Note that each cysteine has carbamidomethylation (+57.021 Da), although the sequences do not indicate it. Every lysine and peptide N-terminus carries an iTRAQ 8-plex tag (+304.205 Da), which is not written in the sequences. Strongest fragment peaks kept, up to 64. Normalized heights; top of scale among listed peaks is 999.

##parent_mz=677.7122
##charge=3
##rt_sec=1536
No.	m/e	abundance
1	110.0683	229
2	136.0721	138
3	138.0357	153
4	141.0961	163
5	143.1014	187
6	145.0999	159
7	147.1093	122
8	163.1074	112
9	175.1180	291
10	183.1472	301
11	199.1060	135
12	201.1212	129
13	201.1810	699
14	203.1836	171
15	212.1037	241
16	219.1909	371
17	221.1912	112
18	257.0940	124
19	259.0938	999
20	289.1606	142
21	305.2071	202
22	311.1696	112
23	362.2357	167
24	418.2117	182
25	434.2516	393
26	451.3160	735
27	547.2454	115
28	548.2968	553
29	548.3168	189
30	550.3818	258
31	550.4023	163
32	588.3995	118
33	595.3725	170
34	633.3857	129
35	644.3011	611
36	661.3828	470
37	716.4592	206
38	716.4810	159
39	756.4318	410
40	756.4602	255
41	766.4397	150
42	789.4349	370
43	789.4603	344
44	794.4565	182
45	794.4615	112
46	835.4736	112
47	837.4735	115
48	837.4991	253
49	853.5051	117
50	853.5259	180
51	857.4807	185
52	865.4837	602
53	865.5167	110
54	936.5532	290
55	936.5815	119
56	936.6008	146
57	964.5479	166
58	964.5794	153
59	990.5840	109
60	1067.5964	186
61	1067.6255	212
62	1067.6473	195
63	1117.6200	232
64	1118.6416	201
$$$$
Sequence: ENLQFSTEDLVK
Reliability: near certain
Next best: none
Formula: C76[13C]14H147N21[15N]2O29
Monoisotopic mass: 2030.1145 Da
Precursor error: +0.1 ppm
Backbone bonds with an ion: 7 of 11
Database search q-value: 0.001
Observed mass: 2030.115 Da
What each peak is:
m/z 451.3160: y1
m/z 550.3818: y2
m/z 548.3168: y7²⁺
m/z 434.2516: b1
m/z 548.2968: b2
m/z 661.3828: b3
m/z 789.4349: b4
m/z 990.5840: y6-H2O
m/z 633.3857: a3

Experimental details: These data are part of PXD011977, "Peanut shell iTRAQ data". This sample is of Arachis hypogaea origin. Conditions of this sample: run type: fraction series; material: shell; extract: high-pH reversed-phase peptide fraction; itraq channels: mixed treatment conditions. Enzymatic digestion was performed using trypsin. Data acquired on TripleTOF 5600.